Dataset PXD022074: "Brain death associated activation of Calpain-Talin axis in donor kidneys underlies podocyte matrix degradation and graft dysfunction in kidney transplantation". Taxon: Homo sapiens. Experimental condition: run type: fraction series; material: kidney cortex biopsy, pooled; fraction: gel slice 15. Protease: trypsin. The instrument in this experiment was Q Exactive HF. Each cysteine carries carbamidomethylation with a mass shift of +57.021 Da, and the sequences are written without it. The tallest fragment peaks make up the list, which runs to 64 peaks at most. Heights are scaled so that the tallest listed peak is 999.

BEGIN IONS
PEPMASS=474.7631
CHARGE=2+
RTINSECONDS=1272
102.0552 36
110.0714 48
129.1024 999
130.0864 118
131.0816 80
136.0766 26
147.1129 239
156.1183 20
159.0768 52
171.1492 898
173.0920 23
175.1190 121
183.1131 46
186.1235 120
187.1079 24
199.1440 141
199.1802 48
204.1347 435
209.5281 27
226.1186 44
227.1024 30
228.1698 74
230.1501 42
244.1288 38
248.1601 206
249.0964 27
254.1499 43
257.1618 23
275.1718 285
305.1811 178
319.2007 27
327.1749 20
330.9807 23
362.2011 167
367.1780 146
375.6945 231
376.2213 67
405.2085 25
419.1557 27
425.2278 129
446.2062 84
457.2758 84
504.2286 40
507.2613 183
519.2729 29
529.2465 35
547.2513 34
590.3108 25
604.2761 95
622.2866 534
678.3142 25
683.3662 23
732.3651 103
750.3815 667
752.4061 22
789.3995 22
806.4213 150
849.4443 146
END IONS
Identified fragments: {"129.1024": "y1-H2O", "171.1492": "a2", "750.3815": "y7", "622.2866": "y6", "204.1347": "y2", "147.1129": "y1", "375.6945": "y7^2+", "507.2613": "y5", "305.1811": "y3", "367.1780": "y7-NH3^2+", "849.4443": "y8", "199.1440": "b2", "425.2278": "y8^2+", "186.1235": "y2-H2O", "130.0864": "y1-NH3", "732.3651": "y7-H2O", "604.2761": "y6-H2O", "446.2062": "KDMA internal", "131.0816": "TG-CO internal", "228.1698": "VK internal", "376.2213": "y4", "159.0768": "TG internal", "244.1288": "KD internal", "187.1079": "y2-NH3", "173.0920": "AT internal"}
Proposed sequence: VVKDMATGK
Conf.: 0.99
Other contenders: nothing close
Precursor error: +0.7 ppm
Explained intensity: 76%
Backbone bonds with an ion: 8 of 8
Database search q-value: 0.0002
Precursor neutral mass: 947.512 Da
Order not fixed by the main ion series: none